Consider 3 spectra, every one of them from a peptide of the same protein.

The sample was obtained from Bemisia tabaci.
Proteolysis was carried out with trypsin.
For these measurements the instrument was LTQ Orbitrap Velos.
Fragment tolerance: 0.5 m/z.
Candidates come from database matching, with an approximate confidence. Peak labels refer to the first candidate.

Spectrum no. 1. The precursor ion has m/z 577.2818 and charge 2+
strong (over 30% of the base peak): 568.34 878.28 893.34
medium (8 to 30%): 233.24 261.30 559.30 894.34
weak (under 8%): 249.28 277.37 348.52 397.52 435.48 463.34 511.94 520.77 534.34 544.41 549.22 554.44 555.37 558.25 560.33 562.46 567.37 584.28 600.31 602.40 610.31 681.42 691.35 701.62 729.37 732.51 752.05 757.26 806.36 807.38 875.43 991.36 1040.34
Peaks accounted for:
m/z 544.41: y4
m/z 691.35: y5
m/z 806.36: y6
m/z 893.34: y7
m/z 1040.34: y8
m/z 520.77: y8++
m/z 261.30: b2
m/z 463.34: b4
m/z 610.31: b5
m/z 757.26: b6
m/z 875.43: y7-H2O
m/z 233.24: a2
m/z 729.37: a6
m/z 568.34: prec-H2O++
m/z 807.38: y6 iso1
m/z 894.34: y7 iso1
Candidates, best first: {"LFSDFFSYK": "confident, 99%"}

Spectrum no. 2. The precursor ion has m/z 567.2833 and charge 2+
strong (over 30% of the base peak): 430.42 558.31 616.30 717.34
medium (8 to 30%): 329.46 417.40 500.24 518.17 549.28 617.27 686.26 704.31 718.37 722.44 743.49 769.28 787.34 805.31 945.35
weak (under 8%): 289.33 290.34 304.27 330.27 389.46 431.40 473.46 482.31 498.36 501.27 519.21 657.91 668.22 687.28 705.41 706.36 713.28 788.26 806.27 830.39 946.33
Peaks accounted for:
m/z 329.46: y3
m/z 430.42: y4
m/z 616.30: y5
m/z 717.34: y6
m/z 830.39: y7
m/z 945.35: y8
m/z 473.46: y8++
m/z 304.27: b3
m/z 417.40: b4
m/z 518.17: b5
m/z 704.31: b6
m/z 805.31: b7
m/z 500.24: b5-H2O
m/z 686.26: b6-H2O
m/z 787.34: b7-H2O
m/z 558.31: prec-H2O++
m/z 431.40: y4 iso1
m/z 501.27: b5-H2O iso1
m/z 519.21: b5 iso1
m/z 617.27: y5 iso1
m/z 687.28: b6-H2O iso1
m/z 705.41: b6 iso1
m/z 718.37: y6 iso1
m/z 788.26: b7-H2O iso1
m/z 806.27: b7 iso1
m/z 946.33: y8 iso1
Candidates, best first: {"STDLTWTPGR": "confident, 99%"}

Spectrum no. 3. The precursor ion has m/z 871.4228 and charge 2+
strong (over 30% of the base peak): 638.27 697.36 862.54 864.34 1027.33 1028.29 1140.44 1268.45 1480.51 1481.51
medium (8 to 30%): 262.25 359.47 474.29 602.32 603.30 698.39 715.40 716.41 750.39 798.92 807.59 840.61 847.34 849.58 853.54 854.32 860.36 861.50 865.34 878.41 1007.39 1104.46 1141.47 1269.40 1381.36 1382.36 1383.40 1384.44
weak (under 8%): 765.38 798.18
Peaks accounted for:
m/z 262.25: y2
m/z 638.27: y5
m/z 864.34: y7
m/z 1027.33: y8
m/z 1140.44: y9
m/z 1268.45: y10
m/z 1383.40: y11
m/z 807.59: y13++
m/z 474.29: b4
m/z 602.32: b5
m/z 715.40: b6
m/z 878.41: b7
m/z 1104.46: b9
m/z 1480.51: b12
m/z 750.39: y6-NH3
m/z 847.34: y7-NH3
m/z 798.18: y13-H2O++
m/z 697.36: b6-H2O
m/z 860.36: b7-H2O
m/z 862.54: prec-H2O++
m/z 716.41: b6 iso1
m/z 865.34: y7 iso1
m/z 1028.29: y8 iso1
m/z 1141.47: y9 iso1
m/z 1269.40: y10 iso1
m/z 1384.44: y11 iso1
m/z 1481.51: b12 iso1
Candidates, best first: {"KTEDKLYPENFDSR": "confident, 99%"}

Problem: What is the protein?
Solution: Peptidase C1A papain C-terminal domain-containing protein (BEMITA_LOCUS4809, A0A9P0A6G3).

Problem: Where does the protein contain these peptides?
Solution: STDLTWTPGR (46-55), KTEDKLYPENFDSR (96-109), LFSDFFSYK (286-294).

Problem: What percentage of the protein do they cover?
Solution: 33/367 residues (9%).